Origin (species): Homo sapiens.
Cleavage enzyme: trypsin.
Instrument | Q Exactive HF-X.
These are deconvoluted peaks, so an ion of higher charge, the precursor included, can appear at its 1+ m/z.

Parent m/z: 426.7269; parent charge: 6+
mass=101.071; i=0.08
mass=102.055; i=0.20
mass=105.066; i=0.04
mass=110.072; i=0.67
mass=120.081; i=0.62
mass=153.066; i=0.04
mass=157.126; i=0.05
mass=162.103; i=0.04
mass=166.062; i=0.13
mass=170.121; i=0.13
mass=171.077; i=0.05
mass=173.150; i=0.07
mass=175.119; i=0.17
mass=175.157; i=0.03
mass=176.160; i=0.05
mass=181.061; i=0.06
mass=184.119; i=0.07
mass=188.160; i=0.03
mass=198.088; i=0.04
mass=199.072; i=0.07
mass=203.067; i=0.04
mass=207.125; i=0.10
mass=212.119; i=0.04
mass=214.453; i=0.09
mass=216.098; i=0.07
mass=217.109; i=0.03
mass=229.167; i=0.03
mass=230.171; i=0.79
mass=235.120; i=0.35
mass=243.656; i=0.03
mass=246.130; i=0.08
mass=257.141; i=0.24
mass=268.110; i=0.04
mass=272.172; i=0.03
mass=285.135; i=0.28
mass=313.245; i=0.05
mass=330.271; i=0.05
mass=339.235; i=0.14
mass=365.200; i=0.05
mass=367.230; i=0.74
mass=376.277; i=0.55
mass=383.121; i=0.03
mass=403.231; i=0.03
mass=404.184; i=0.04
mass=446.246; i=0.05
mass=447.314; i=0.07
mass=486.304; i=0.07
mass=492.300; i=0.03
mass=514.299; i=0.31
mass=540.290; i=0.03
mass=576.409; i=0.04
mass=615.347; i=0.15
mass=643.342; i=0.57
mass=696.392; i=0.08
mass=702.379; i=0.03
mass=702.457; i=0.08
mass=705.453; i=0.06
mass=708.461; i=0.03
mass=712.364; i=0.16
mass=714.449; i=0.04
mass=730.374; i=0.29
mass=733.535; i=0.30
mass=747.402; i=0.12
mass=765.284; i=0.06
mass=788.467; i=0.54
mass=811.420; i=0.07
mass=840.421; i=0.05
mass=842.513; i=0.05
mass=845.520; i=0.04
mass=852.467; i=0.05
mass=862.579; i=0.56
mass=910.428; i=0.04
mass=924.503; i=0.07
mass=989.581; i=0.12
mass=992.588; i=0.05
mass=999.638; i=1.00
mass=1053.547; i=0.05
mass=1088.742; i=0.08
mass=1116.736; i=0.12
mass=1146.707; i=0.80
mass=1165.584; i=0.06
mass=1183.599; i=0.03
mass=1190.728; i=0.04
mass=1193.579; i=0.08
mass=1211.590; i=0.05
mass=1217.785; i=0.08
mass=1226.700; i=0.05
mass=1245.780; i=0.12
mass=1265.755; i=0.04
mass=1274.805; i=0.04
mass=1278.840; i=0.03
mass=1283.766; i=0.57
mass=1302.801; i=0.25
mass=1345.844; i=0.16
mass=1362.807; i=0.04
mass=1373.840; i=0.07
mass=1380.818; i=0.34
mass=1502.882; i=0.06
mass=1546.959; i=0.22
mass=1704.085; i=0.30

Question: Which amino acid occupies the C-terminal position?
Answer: Lysine, i.e. K.

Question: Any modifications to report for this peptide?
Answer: Yes, it has a TMT 6/10/11-plex tag on the N-terminus, a TMT 6/10/11-plex tag on K14 and a TMT 6/10/11-plex tag on K15.

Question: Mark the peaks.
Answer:
376.277	y1 +K[TMT6plex]
733.535	y2 +K[TMT6plex]
862.579	y3 +E
999.638	y4 +H
1146.707	y5 +F
1283.766	y6 +H
1380.818	y7 +P
367.230	b1 +[TMT6plex]-H
184.119	b1++
514.299	b2 +F
643.342	b3 +E
730.374	b4 +S
1265.755	y6-H2O
1362.807	y7-H2O
712.364	b4-H2O
840.421	b5-H2O
339.235	a1
486.304	a2
615.347	a3
702.379	a4
198.088	int(SQ-H2O)
203.067	int(SD)
207.125	int(PH-CO)
216.098	int(SQ)
235.120	int(PH)
257.141	int(HF-CO)
285.135	int(HF)
101.071	imm Q
102.055	imm E
110.072	imm H
120.081	imm F
230.171	whole tag

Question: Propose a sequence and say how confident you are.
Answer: [TMT6plex]-HFESQSDDPHFHEK[TMT6plex]K[TMT6plex] [confident]

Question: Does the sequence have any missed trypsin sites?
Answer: The chain stayed uncut after K14, which makes 1.

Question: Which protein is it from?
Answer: Caspase-7 (CASP7, P55210), residues 272 to 286.

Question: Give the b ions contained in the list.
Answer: b1, b2, b3 and b4.